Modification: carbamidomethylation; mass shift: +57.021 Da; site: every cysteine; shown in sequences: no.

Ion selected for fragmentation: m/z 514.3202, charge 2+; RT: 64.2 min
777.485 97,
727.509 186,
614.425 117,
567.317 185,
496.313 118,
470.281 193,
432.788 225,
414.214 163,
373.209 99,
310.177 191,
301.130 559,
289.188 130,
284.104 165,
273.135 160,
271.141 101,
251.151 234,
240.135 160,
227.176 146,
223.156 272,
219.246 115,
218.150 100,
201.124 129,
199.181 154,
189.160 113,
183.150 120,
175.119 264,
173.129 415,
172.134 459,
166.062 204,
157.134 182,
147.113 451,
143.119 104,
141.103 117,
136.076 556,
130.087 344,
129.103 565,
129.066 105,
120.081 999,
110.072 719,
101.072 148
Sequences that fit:
  YHLLLVAAK (0.99)
Modifications: none
Molecular formula: C50H82N12O11
Calculated monoisotopic mass: 1026.6226 Da
Backbone bonds with an ion: 6 of 8
Organism: Homo sapiens
Observed mass: 1026.626 Da
Order not shown by the fragments: L4-V6
Annotated peaks: 110.072 = H immonium, 129.103 = y1-H2O, 130.087 = y1-NH3, 136.076 = Y immonium, 147.113 = y1, 201.124 = y2-NH3, 218.150 = y2, 273.135 = a2, 289.188 = y3, 301.130 = b2, 414.214 = b3, 432.788 = y8(2+), 614.425 = y6, 727.509 = y7

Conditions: Material from Homo sapiens was analysed. Recorded for this sample: strain: U2OS; material: cells; treatment: MG132 (proteasome inhibitor); dose: 10 µM; time: 4 h; medium: DMEM with 10% fetal bovine serum; extract: diGly (K-ε-GG) antibody enrichment; fraction: pool P1. The protease here was trypsin. Mass spectrometer Q Exactive, fragmentation HCD.